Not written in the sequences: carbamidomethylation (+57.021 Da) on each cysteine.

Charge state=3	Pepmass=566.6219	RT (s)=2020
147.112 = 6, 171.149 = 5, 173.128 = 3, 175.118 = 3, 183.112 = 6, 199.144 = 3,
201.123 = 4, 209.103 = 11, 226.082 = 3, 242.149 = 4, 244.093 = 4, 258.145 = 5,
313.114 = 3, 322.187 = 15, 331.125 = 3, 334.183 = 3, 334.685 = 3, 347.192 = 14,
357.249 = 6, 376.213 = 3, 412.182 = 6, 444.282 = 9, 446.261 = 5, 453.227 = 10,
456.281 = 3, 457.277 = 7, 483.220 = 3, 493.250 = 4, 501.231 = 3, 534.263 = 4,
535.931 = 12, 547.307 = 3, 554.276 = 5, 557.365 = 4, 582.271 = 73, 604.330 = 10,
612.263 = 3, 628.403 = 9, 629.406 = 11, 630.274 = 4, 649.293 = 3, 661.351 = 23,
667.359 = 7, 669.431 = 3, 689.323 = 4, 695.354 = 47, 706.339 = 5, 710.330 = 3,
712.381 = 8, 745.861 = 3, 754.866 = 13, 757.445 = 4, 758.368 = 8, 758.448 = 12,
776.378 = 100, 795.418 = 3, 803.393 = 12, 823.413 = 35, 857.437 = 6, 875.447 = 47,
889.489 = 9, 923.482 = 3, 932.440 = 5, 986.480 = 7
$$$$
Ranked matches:
* AHLMEIQVN[+0.9840]GGTVAEK (confidence 99%)
Mods: deamidation on N9
Chemical formula: C72H120N20O25S
Bond coverage: 13 of 15
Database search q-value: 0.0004
Observed mass: 1696.844 Da
Ions assigned: y1 147.112, internal-TV-28 173.128, internal-TV-18 183.112, internal-TV 201.123, b2 209.103, internal-IQ 242.149, y2-18 258.145, b3 322.187, internal-N[+0.9840]GGT 331.125, y3 347.192, y4 446.261, b4 453.227, y10-18^2 493.250, y5 547.307, a5 554.276, b5 582.271, y6 604.330, y7 661.351, a6 667.359, b6 695.354, y8-18 758.368, y8 776.378, a7 795.418, b7 823.413, y9-18 857.437, y9 875.447, y10-17 986.480

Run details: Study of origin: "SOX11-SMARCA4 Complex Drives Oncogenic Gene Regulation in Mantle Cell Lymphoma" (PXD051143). The sample was sourced from Homo sapiens. Conditions of this sample: strain: JVM2; material: nuclear protein extract; genotype: BioID2-SOX11 fusion; treatment: doxycycline 0.1 ug/mL and biotin 50 uM; time: 24 h; extract: streptavidin pull-down of biotinylated proteins. Digested with trypsin. The instrument was Orbitrap Fusion Lumos, and the fragmentation method was HCD.